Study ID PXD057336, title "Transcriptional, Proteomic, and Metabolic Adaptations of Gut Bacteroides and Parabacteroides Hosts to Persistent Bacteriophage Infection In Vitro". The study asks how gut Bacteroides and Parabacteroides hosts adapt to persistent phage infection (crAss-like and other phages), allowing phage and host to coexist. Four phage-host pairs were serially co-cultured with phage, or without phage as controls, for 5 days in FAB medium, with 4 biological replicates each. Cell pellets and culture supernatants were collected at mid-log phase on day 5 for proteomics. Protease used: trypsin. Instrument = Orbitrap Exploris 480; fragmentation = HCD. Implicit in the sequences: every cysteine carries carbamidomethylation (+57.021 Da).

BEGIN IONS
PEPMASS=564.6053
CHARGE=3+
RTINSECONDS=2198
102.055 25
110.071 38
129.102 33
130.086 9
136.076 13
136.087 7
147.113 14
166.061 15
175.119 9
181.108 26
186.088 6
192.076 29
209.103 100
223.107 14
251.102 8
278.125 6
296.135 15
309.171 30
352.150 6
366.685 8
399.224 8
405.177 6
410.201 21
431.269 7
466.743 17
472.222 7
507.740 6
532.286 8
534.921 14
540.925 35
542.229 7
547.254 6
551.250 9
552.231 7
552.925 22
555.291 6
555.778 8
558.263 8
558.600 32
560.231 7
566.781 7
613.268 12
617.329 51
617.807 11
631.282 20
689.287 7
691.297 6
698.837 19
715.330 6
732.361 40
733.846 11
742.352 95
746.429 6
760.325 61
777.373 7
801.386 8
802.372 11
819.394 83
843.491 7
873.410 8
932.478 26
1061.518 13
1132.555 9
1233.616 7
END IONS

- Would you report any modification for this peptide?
  No reportable modification.

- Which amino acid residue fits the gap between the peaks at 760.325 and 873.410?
  They sit 113.085 apart, and that matches leucine or isoleucine (L/I) (residue mass 113.084).

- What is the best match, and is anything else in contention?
  AHSYTAELSDGERQK (very high, 99%)

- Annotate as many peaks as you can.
  147.113 (y1) | 431.269 (y3) | 309.171 (y5^2+) | 732.361 (y6) | 366.685 (y6^2+) | 819.394 (y7) | 410.201 (y7^2+) | 932.478 (y8) | 466.743 (y8^2+) | 1061.518 (y9) | 1132.555 (y10) | 566.781 (y10^2+) | 1233.616 (y11) | 698.837 (y12^2+) | 742.352 (y13^2+) | 540.925 (y14^3+) | 209.103 (b2) | 296.135 (b3) | 631.282 (b6) | 760.325 (b7) | 873.410 (b8) | 129.102 (y1-H2O) | 130.086 (y1-NH3) | 715.330 (y6-NH3) | 801.386 (y7-H2O) | 802.372 (y7-NH3) | 733.846 (y13-NH3^2+) | 278.125 (b3-H2O) | 542.229 (b5-H2O) | 613.268 (b6-H2O) | 181.108 (a2) | 558.600 (prec-H2O^3+) | 223.107 (internal SY-CO) | 251.102 (internal SY) | 352.150 (internal SYT) | 102.055 (E immonium) | 110.071 (H immonium) | 136.076 (Y immonium)